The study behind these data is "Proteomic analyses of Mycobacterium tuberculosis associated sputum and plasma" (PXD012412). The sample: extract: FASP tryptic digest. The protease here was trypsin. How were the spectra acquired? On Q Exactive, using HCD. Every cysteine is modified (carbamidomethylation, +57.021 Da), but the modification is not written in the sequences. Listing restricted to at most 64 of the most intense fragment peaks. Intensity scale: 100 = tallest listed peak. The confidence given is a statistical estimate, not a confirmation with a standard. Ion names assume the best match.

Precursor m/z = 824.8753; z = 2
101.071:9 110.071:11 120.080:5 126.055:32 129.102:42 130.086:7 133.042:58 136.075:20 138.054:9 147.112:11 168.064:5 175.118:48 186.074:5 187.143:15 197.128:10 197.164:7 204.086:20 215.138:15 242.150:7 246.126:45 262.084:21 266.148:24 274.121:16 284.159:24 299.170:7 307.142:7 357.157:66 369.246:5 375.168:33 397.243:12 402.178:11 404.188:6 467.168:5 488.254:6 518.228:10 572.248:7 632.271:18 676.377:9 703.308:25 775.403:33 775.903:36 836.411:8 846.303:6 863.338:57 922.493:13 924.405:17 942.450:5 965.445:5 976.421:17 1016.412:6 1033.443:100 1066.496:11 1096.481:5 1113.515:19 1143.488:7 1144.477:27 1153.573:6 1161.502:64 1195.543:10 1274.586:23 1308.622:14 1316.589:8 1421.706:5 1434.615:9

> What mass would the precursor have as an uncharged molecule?
Multiplying (m/z − 1.00728) by 2 gives a neutral mass of 1647.736 Da.

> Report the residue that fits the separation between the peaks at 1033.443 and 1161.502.
Between the peaks lies a gap of 128.059, matching glutamine (Q), for which the residue mass is 128.059.

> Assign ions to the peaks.
- 175.118: y1
- 404.188: y3
- 518.228: y4
- 632.271: y5
- 703.308: y6
- 863.338: y7
- 976.421: y8
- 1033.443: y9
- 1161.502: y10
- 1274.586: y11
- 1434.615: y12
- 215.138: b2
- 375.168: b3
- 488.254: b4
- 1016.412: y9-17
- 1143.488: y10-18
- 1144.477: y10-17
- 572.248: y10-18(2+)
- 197.128: b2-18
- 357.157: b3-18
- 1113.515: b10-18
- 187.143: a2
- 242.150: int(IQ)
- 246.126: int(CI-28)
- 262.084: int(TC)
- 274.121: int(CI)
- 299.170: int(IQG)
- 402.178: int(CIQ)
- 101.071: Imm-Q
- 133.042: Imm-C(cam)

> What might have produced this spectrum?
ITCIQGLCANNNDR
Assignment confidence: confident

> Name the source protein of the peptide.
Transcobalamin-1 (TCN1, P20061, Homo sapiens), residues 386 to 399.

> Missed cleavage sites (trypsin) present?
Zero missed sites.

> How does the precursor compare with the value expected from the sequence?
m/z (calc) = 824.8801; error = -5.9 ppm.